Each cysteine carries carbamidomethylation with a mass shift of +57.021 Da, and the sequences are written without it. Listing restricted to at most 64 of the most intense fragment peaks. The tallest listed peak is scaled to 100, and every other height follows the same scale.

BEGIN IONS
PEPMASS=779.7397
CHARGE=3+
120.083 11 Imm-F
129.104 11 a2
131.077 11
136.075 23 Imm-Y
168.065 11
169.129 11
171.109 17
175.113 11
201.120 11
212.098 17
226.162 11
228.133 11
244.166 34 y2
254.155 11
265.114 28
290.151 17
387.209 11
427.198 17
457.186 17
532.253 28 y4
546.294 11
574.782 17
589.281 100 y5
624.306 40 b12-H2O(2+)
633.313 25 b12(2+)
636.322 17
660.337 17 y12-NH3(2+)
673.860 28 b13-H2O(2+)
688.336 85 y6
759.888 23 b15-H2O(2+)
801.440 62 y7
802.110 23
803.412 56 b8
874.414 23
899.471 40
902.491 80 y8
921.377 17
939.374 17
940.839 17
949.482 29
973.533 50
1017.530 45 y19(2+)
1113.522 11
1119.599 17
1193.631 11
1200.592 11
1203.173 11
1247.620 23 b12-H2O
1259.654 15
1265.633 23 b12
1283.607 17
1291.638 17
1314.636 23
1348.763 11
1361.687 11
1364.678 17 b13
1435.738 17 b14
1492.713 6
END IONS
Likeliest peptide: VGFSGQARPTYTVATIVGCQPK
Probability: 90%
Runners-up: n/a
Mods: only the fixed ones | Formula: C103H165N29O31S | Monoisotopic mass: 2336.1947 Da | Precursor mass error: +1.1 ppm | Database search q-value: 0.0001 | Source protein: Actin like 9 (ACTL9, A0A4X1VLN3) | Precursor neutral mass: 2336.197 Da | Stretches of unproven order: V1-F3, S4-R8, P9-T12, C19-Q20, P21-K22

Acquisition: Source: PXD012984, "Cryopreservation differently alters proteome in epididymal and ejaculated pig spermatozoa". This one is from Sus scrofa domesticus. Sample details: material: spermatozoa. Proteins were proteolysed with trypsin. Spectra from TripleTOF 5600.